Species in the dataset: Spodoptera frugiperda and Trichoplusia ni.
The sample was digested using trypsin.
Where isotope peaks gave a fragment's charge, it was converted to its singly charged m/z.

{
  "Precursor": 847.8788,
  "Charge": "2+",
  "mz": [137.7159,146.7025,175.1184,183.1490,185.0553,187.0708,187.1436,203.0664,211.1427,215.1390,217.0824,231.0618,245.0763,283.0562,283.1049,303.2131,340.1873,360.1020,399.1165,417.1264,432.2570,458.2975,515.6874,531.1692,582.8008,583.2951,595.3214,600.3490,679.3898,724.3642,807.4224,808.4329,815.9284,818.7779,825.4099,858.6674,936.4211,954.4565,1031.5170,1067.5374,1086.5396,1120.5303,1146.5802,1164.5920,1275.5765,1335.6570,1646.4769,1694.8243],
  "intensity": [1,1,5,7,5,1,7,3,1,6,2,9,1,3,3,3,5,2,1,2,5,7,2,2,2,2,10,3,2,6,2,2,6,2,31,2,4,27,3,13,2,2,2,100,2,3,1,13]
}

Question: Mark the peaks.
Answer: 175.12 -> y1 +R | 432.26 -> y4 +GLS | 595.32 -> y5 +Y | 724.36 -> y6 +E | 825.41 -> y7 +T | 954.46 -> y8 +E | 1067.54 -> y9 +L | 1164.59 -> y10 +P | 582.80 -> y10^2 | 1335.66 -> y12 +GN | 231.06 -> b2 +DD | 360.10 -> b3 +E | 417.13 -> b4 +G | 531.17 -> b5 +N | 1146.58 -> y10-18 | 399.12 -> b4-18 | 203.07 -> a2 | 183.15 -> internal-PL-28 | 187.07 -> internal-EG | 211.14 -> internal-PL | 217.08 -> internal-DE-28 | 245.08 -> internal-DE | 340.19 -> internal-PLE

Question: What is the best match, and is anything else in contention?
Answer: DDEGNPLETEYGLSR [0.99]

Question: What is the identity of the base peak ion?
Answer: The ion observed at m/z 1164.5920 is y10. It represents the last 10 residues (PLETEYGLSR), charge 1+.

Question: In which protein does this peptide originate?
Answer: DNA replication licensing factor MCM3 (LOC118269633, A0A2H1WWS3, Spodoptera frugiperda), residues 176 to 190; it is shared, with other genes numbering 1.

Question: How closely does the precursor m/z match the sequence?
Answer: The calculated m/z equals 847.8788; accordingly, the error equals 0.0 ppm.

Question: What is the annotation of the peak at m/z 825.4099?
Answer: m/z 825.4099 is due to y7, that is, the last 7 residues (TEYGLSR), charge 1+.